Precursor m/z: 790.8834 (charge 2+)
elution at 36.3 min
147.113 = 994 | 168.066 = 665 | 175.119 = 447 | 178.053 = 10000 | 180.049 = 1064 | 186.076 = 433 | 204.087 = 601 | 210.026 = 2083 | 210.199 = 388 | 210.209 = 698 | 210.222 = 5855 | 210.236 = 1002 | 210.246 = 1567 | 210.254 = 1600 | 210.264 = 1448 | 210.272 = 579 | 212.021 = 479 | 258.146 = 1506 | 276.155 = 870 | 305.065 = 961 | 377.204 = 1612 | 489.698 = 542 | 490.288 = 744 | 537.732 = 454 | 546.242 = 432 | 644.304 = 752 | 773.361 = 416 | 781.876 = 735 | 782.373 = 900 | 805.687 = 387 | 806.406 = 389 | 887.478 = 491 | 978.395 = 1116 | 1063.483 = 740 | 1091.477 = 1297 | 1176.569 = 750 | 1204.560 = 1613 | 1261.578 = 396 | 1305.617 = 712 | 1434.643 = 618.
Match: YERDEGNNLLTEK
Est. probability: 90%
PTMs: none; Calculated mass: 1579.7478 Da; Precursor mass error: +2.8 ppm; Intensity explained: 34%; Neutral mass: 1579.752 Da; Cleavage: one end was not made by the enzyme; Order not fixed by the main ion series: Y1-N8
Interpreted peaks: 147.113 y1, 276.155 y2, 377.204 y3, 490.288 y4, 978.395 b8, 489.698 b8++, 1091.477 b9, 546.242 b9++, 1204.560 b10, 1305.617 b11, 1434.643 b12, 258.146 y2-H2O, 537.732 b9-NH3++, 644.304 b11-H2O++, 1063.483 a9, 1176.569 a10, 781.876 prec-H2O++, 782.373 prec-NH3++

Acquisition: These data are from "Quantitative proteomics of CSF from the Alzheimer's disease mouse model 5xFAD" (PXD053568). The biological source of the sample is Mus musculus. Sample details: material: cerebrospinal fluid. Peptides were produced with trypsin as the protease. Mass spectrometer Q Exactive HF, fragmentation HCD.